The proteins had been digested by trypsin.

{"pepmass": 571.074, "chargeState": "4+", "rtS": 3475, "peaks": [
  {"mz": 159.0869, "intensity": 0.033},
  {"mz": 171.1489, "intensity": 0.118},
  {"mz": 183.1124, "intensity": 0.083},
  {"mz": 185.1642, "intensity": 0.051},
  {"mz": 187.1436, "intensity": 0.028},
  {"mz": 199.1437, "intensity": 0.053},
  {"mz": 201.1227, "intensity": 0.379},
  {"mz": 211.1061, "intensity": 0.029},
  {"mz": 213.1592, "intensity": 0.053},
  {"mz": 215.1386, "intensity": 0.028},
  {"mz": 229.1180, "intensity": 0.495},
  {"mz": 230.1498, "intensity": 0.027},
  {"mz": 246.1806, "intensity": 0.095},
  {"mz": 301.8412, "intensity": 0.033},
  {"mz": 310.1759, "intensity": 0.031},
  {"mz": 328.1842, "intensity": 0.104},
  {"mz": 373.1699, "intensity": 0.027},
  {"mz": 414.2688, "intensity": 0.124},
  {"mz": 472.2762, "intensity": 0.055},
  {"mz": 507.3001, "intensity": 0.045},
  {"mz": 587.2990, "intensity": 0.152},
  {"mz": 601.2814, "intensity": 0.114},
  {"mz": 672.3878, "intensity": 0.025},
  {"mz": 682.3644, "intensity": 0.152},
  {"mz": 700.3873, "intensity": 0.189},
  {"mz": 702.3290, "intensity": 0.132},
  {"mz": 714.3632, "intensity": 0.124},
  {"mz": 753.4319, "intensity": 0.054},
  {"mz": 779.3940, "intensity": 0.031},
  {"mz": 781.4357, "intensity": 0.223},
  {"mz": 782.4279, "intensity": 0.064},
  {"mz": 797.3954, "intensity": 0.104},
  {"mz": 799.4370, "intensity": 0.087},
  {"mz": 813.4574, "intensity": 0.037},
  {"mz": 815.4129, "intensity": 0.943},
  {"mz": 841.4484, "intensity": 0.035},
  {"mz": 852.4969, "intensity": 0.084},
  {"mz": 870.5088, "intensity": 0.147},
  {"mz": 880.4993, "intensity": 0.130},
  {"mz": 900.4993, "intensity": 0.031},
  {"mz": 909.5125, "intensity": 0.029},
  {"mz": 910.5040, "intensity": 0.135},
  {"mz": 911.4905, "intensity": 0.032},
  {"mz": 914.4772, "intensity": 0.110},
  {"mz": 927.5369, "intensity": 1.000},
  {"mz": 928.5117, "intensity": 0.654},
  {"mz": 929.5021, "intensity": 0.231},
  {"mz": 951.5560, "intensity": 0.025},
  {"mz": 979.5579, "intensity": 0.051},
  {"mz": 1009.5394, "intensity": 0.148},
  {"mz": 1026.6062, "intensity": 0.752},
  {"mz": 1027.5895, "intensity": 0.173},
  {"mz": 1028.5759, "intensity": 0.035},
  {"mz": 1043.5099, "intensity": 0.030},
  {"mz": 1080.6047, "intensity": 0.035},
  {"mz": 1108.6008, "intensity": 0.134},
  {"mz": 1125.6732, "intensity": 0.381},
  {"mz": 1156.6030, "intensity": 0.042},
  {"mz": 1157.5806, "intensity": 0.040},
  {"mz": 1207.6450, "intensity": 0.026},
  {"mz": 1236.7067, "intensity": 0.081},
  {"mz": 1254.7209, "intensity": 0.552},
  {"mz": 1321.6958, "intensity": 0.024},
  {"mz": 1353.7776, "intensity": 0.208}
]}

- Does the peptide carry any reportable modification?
  No modification to report.

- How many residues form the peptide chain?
  The peptide has 22 residues.

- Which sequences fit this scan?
  #1 LTKEDIDIVEVVGGGSRVPAVK - near certain, 99%

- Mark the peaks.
  171.1489 int. VV-CO; 185.1642 int. IV-CO; 187.1436 a2; 199.1437 int. VV; 201.1227 int. DI-CO; 213.1592 int. IV; 215.1386 b2; 229.1180 int. DI; 230.1498 int. TK; 246.1806 y2; 328.1842 int. DIV; 373.1699 int. KED; 414.2688 y4; 472.2762 b4; 587.2990 b5; 672.3878 a6; 682.3644 b6-H2O; 700.3873 b6; 797.3954 b7-H2O; 815.4129 b7; 852.4969 y9-H2O; 870.5088 y9; 900.4993 a8; 909.5125 y10-H2O; 927.5369 y10; 928.5117 b8; 1009.5394 b9-H2O; 1026.6062 y11; 1125.6732 y12; 1156.6030 b10; 1236.7067 y13-H2O; 1254.7209 y13; 1353.7776 y14

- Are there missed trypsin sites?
  Uncut after K3 and R17; total 2.

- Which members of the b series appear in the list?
  b2, b4, b5, b6, b7, b8 and b10.

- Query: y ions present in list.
  y2, y4, y9, y10, y11, y12, y13 and y14.